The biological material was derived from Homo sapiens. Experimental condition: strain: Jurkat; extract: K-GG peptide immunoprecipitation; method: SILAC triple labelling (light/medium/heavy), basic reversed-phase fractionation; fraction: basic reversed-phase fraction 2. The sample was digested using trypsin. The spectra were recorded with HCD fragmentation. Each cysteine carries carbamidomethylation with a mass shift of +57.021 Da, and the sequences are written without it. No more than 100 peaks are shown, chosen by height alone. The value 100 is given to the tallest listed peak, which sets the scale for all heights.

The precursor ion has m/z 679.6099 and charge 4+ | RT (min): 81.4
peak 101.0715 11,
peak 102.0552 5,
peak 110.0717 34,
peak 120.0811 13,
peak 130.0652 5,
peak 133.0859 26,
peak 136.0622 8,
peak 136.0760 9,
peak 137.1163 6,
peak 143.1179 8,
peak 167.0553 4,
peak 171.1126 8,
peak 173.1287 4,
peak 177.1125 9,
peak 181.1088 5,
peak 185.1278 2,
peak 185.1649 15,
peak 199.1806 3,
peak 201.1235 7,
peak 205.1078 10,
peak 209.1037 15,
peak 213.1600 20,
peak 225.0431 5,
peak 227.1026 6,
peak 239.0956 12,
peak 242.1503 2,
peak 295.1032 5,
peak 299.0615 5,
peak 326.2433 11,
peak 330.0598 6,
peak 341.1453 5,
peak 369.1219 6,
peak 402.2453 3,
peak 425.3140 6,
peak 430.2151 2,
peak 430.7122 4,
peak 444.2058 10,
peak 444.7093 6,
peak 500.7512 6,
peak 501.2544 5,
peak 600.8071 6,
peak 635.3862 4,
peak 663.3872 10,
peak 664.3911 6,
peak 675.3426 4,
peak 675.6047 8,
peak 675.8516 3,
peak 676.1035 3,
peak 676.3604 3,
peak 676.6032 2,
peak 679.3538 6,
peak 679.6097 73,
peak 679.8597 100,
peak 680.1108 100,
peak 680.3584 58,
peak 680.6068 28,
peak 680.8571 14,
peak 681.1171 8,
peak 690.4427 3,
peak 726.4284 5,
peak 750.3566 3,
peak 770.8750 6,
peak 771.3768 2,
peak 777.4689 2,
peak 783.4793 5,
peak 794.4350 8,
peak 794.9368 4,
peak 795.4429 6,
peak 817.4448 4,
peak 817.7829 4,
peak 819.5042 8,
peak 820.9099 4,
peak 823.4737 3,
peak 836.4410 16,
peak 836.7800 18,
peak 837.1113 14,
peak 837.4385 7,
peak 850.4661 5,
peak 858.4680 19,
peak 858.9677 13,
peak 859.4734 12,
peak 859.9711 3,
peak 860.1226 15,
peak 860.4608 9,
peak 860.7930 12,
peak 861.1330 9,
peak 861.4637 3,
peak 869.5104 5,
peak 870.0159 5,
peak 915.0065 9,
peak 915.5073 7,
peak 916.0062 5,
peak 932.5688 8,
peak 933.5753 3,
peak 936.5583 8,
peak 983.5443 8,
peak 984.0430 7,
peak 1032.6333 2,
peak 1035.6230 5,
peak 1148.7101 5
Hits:
#1 HAGDLQQHLQAMFILLRPEDNIR [90%]
PTMs: none
Chemical formula: C119H191N37O34S
Calculated mass: 2714.4075 Da
Mass error: +1.1 ppm
Intensity explained: 62%
Bonds covered: 8 of 22
Residues the ladder does not order: D4-Q7, A11-D20, N21-R23
Peak identities:
402.2453  y3+
794.4350  y13++
858.4680  y14++
915.0065  y15++
983.5443  y16++
817.4448  y20+++
836.4410  y21+++
860.1226  y22+++
209.1037  b2+
750.3566  b7+
444.2058  b8++
500.7512  b9++
181.1088  a2+
675.3426  precursor-NH3++++
679.6097  precursor++++
101.0715  Imm-Q
102.0552  Imm-E
110.0717  Imm-H
120.0811  Imm-F
444.7093  b8++ M+1
501.2544  b9++ M+1
679.8597  precursor++++ M+1
680.1108  precursor++++ M+2
680.3584  precursor++++ M+3
794.9368  y13++ M+1
795.4429  y13++ M+2
817.7829  y20+++ M+1
836.7800  y21+++ M+1
837.1113  y21+++ M+2
837.4385  y21+++ M+3
858.9677  y14++ M+1
859.4734  y14++ M+2
859.9711  y14++ M+3
860.4608  y22+++ M+1
860.7930  y22+++ M+2
861.1330  y22+++ M+3
915.5073  y15++ M+1
916.0062  y15++ M+2
984.0430  y16++ M+1